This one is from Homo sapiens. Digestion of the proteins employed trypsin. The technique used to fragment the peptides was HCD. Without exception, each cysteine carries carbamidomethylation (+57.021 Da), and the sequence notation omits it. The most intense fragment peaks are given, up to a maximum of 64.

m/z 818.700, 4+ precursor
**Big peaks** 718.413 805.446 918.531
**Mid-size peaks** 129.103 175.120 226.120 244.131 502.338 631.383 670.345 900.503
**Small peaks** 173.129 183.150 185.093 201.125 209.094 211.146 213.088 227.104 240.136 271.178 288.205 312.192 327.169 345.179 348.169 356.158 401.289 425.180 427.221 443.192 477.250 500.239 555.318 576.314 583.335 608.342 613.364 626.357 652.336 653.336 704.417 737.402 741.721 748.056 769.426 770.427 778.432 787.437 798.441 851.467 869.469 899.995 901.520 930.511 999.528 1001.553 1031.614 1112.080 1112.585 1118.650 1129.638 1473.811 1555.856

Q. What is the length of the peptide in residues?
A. Number of residues: 30.

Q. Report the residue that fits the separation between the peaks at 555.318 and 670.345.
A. Gap of 115.027 observed, consistent with residue mass 115.027 for asparagine (N) with deamidation.

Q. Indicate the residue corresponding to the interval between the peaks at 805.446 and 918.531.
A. That is a gap of 113.085, so it matches leucine or isoleucine (L/I) (residue mass 113.084).

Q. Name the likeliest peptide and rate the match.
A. KDPLTN[+0.9840]KAPEKPLHEVPSGNSLLSSETILR, probability 0.99

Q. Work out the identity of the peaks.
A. 175.120 is y1; 288.205 is y2; 401.289 is y3; 502.338 is y4; 631.383 is y5; 718.413 is y6; 805.446 is y7; 918.531 is y8; 1031.614 is y9; 1118.650 is y10; 1473.811 is y14; 737.402 is y14^2; 851.467 is y16^2; 769.426 is y21^3; 244.131 is b2; 555.318 is b5; 670.345 is b6; 798.441 is b7; 899.995 is b16^2; 271.178 is y2-NH3; 787.437 is y7-H2O; 608.342 is y11-NH3^2; 778.432 is y15-NH3^2; 226.120 is b2-H2O; 227.104 is b2-NH3; 652.336 is b6-H2O; 1112.080 is b21-H2O^2; 173.129 is internal SL-CO; 183.150 is internal PL-CO; 185.093 is internal PS; 201.125 is internal SL; 211.146 is internal PL; 213.088 is internal DP; 312.192 is internal PLT; 327.169 is internal TN[+0.9840]K-H2O; 345.179 is internal TN[+0.9840]K; 356.158 is internal PSGN; 427.221 is internal DPLT; 443.192 is internal PSGNS; 477.250 is internal PLHE; 576.314 is internal PLHEV; 626.357 is internal PLTN[+0.9840]KA; 900.503 is b16^2+i; 1112.585 is b21-H2O^2+i

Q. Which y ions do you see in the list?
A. y1, y2, y3, y4, y5, y6, y7, y8, y9, y10, y14, y16 and y21.

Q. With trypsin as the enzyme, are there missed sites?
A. n = 2; after K1 and K7.

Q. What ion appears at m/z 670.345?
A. Peak m/z 670.345 -> b6: the first 6 residues (KDPLTN), charge 1+.